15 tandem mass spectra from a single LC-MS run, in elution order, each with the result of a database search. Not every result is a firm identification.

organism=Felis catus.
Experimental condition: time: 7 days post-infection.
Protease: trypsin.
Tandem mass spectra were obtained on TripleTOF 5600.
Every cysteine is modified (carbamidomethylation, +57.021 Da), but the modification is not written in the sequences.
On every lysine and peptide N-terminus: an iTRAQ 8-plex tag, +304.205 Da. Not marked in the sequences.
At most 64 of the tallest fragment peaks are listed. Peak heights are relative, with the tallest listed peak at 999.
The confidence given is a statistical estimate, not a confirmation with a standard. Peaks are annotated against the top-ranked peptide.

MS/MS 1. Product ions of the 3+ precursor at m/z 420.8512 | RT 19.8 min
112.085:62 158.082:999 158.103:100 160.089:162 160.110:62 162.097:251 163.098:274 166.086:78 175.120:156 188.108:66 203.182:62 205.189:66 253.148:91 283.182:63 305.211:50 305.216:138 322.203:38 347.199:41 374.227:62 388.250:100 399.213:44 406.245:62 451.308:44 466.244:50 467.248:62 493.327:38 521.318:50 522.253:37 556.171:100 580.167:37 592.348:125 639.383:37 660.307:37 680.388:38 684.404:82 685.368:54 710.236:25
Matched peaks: none
Suggested sequence: no peptide assigned

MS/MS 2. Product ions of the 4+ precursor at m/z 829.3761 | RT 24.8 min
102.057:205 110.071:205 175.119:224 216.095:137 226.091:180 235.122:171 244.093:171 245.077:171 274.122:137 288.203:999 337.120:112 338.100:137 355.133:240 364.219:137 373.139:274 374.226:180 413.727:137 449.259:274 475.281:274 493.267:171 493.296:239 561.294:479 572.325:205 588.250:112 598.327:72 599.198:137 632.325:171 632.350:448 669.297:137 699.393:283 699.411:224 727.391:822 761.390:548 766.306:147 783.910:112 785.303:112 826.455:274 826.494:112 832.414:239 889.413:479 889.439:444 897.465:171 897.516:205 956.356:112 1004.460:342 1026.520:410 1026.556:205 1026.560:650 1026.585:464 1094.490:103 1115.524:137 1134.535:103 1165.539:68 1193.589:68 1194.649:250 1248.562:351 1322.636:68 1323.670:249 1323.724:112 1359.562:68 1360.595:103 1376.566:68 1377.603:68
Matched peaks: none
Suggested sequence: unidentified

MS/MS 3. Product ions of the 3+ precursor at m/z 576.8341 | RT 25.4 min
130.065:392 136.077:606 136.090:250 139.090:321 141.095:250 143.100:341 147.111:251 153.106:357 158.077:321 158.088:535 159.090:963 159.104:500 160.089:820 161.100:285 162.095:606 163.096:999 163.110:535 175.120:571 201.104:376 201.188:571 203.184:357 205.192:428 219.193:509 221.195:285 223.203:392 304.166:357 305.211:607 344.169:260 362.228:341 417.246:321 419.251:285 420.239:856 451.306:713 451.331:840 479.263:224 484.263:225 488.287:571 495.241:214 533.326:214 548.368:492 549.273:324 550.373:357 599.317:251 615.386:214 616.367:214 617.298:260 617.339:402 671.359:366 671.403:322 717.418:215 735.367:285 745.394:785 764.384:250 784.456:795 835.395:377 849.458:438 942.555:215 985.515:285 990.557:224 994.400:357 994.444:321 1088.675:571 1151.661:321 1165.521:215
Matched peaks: none
Suggested sequence: no reliable match

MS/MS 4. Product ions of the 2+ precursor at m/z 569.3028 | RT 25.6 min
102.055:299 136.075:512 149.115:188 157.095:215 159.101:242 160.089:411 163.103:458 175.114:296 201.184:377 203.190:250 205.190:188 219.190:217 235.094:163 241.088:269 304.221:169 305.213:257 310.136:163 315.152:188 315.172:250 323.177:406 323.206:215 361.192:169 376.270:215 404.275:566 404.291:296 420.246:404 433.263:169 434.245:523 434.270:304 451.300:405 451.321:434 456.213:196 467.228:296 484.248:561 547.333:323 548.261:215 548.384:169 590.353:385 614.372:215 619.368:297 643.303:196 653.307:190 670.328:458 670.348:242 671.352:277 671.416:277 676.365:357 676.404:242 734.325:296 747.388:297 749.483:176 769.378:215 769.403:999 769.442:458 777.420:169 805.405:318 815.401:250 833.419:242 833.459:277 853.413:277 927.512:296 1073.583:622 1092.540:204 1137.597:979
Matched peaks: none
Suggested sequence: no reliable match

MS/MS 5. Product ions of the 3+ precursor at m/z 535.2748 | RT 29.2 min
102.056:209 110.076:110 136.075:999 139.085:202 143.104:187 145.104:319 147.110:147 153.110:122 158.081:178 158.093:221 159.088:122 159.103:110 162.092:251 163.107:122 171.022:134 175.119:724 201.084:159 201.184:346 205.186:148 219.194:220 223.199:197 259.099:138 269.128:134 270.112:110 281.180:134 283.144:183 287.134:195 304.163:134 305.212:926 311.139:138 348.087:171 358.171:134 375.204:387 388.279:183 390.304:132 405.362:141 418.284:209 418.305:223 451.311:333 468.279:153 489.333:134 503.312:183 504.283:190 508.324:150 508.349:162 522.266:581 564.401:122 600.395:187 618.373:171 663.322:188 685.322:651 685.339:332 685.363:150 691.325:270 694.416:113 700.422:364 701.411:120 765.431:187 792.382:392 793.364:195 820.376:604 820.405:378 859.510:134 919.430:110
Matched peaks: none
Suggested sequence: not identified

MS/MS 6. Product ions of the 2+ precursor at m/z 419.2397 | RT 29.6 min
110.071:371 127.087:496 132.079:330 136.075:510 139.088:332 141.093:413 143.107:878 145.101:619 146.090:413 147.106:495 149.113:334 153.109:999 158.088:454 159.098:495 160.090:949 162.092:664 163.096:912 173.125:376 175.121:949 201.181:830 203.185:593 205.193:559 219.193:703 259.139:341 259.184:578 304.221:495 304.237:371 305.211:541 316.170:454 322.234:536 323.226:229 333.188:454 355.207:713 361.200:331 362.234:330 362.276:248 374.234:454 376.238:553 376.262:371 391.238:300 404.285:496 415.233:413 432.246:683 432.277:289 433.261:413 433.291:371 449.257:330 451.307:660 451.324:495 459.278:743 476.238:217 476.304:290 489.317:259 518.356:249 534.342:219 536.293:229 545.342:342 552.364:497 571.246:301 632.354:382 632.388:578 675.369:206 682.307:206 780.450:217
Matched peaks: none
Suggested sequence: no reliable match

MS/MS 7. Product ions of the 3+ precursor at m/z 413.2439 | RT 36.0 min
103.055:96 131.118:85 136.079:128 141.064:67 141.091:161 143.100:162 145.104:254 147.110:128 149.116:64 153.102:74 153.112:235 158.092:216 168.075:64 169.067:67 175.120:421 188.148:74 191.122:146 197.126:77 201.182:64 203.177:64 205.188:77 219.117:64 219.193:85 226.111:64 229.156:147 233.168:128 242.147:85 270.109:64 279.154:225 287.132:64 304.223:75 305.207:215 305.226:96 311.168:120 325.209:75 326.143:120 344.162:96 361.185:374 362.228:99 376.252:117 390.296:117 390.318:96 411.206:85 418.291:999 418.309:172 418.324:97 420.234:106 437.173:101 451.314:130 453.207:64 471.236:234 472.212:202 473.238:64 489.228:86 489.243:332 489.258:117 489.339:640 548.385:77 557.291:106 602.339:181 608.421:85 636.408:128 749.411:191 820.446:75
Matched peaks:
mz,ion
175.120,y1 +R
361.185,y3 +GE
489.243,y4 +Q
602.339,y5 +L
749.411,y6 +F
820.446,y7 +A
418.291,b1 +I
489.339,b2 +A
636.408,b3 +F
158.092,y1-NH3
287.132,y2-NH3
344.162,y3-NH3
471.236,y4-H2O
472.212,y4-NH3
390.296,a1
608.421,a3
Suggested sequence: IAFLQGER - probable
Share of listed intensity explained: 46%; Bonds covered: 6 of 7

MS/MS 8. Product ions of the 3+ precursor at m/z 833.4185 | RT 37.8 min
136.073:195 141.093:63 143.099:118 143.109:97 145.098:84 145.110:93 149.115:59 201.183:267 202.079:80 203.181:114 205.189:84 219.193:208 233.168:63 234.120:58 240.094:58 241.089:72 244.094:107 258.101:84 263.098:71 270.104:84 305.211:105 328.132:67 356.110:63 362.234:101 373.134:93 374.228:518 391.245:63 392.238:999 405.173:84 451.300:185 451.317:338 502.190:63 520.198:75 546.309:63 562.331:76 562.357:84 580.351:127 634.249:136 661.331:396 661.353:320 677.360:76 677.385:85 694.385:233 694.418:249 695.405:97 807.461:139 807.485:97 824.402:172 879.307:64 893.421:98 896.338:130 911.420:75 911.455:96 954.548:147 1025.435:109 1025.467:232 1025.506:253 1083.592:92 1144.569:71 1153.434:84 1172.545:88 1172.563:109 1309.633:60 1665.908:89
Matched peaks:
mz,ion
451.317,y1 +K
580.351,y2 +E
694.385,y3 +N
807.485,y4 +L
954.548,y5 +F
1083.592,y6 +E
392.238,b1 +S
546.309,b3 +PG
661.353,b4 +D
824.402,b5 +Y
911.455,b6 +S
1025.467,b7 +N
1172.545,b8 +F
562.357,y2-H2O
677.385,y3-NH3
1309.633,y8-NH3
893.421,b6-H2O
270.104,internal-PGD
373.134,internal-DQE
405.173,internal-QEF
520.198,internal-FDQE
136.073,imm Y
305.211,intact tag
Suggested sequence: SPGDYSNFDQEFLNEK - probable
Share of listed intensity explained: 44%; Bonds covered: 13 of 15; Source protein: protein kinase C (PRKCQ, A0ABI7YZR1); Organism: Felis catus

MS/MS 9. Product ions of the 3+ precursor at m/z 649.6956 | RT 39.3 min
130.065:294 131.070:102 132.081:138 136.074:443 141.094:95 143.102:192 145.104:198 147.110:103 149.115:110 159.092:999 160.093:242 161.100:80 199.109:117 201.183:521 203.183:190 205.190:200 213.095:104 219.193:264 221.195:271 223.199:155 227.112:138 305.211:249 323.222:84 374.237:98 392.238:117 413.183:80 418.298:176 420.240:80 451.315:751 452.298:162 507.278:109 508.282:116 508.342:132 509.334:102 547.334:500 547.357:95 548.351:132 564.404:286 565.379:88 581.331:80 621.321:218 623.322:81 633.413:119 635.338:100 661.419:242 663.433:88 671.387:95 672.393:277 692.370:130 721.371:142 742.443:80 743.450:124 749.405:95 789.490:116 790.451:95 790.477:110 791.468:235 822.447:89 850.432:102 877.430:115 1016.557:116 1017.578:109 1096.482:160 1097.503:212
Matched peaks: none
Suggested sequence: no reliable match

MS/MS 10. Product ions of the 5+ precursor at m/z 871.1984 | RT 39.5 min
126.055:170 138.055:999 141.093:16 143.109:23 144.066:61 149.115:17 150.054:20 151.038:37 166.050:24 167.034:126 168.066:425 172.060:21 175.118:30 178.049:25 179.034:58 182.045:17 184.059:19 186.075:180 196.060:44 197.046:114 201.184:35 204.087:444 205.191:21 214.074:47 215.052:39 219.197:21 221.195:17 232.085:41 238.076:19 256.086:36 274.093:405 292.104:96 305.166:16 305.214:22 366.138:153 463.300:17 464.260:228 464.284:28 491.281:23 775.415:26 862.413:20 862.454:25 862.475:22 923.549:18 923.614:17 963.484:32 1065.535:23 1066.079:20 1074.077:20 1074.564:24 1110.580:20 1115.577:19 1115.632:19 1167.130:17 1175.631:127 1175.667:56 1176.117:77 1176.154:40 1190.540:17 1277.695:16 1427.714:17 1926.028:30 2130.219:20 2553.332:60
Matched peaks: none
Suggested sequence: no confident match

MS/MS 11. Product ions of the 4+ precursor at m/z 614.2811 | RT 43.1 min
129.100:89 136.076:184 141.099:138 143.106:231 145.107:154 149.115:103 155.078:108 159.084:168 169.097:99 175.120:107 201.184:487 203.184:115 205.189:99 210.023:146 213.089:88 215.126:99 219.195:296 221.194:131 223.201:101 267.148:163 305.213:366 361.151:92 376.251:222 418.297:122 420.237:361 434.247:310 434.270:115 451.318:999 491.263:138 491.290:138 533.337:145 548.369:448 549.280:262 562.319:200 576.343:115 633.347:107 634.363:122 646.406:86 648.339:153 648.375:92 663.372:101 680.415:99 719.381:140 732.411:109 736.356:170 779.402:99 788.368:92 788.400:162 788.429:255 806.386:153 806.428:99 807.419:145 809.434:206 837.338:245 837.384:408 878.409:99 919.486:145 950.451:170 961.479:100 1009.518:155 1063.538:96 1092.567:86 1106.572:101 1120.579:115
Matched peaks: none
Suggested sequence: none found

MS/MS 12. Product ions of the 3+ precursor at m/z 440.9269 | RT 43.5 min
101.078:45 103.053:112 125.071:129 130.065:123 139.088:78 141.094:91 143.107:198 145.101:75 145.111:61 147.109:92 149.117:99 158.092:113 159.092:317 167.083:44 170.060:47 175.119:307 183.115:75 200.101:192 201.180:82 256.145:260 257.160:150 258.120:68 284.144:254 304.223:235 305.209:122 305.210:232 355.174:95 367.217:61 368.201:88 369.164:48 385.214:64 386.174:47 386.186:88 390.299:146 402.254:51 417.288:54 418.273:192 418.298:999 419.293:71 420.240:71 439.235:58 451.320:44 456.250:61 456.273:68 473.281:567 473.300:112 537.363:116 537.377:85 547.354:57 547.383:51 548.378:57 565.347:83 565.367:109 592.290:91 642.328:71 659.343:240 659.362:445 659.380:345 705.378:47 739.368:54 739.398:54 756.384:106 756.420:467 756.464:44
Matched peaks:
mz,ion
175.119,y1 +R
473.281,y4 +AQV
659.362,y5 +W
756.420,y6 +P
418.298,b1 +L
565.367,b2 +F
158.092,y1-NH3
257.160,y2-NH3
385.214,y3-NH3
456.250,y4-NH3
642.328,y5-NH3
739.398,y6-NH3
547.354,b2-H2O
390.299,a1
537.377,a2
355.174,internal-PWA
386.186,internal-WAQ
159.092,imm W
Suggested sequence: LFPWAQVR - probable
Share of listed intensity explained: 46%; Bonds covered: 5 of 7; Source protein: Leucyl and cystinyl aminopeptidase (LNPEP, A0ABI7WLQ8); Organism: Felis catus

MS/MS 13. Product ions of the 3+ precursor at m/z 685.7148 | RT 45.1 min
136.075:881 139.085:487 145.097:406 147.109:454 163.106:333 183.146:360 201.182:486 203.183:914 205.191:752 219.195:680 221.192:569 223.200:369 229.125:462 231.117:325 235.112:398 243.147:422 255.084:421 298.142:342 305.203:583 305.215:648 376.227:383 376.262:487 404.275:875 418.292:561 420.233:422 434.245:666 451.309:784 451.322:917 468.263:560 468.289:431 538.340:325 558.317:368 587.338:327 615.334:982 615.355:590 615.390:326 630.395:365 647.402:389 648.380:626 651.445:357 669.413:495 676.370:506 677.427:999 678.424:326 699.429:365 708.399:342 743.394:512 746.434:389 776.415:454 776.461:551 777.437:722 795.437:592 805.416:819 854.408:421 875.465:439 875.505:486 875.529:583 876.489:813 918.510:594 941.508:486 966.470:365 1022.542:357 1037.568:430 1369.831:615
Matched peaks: none
Suggested sequence: unknown

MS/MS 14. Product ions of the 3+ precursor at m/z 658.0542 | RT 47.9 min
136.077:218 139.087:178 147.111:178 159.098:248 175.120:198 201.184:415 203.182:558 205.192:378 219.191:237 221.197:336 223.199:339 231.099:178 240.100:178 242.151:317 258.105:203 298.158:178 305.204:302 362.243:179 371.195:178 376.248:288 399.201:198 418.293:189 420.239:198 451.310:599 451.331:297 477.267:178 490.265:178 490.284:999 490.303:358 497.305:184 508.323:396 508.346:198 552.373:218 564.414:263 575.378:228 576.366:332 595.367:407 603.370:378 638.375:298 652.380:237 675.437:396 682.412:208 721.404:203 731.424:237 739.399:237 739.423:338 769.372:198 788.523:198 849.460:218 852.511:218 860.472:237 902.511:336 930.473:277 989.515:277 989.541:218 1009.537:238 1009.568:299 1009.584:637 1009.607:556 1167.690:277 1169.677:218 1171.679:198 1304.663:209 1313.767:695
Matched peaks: none
Suggested sequence: no confident match

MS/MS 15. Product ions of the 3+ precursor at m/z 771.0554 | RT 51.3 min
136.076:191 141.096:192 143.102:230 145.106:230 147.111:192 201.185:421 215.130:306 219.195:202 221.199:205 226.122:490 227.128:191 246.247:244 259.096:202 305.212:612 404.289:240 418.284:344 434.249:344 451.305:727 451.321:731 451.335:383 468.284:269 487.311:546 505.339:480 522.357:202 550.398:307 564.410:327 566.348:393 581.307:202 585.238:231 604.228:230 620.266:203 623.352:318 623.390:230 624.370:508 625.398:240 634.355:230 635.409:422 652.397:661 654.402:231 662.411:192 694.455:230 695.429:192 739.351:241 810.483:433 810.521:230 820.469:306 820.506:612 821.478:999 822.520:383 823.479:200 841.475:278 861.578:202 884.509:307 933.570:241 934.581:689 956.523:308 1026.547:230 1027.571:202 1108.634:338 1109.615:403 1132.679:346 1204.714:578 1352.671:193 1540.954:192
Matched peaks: none
Suggested sequence: unknown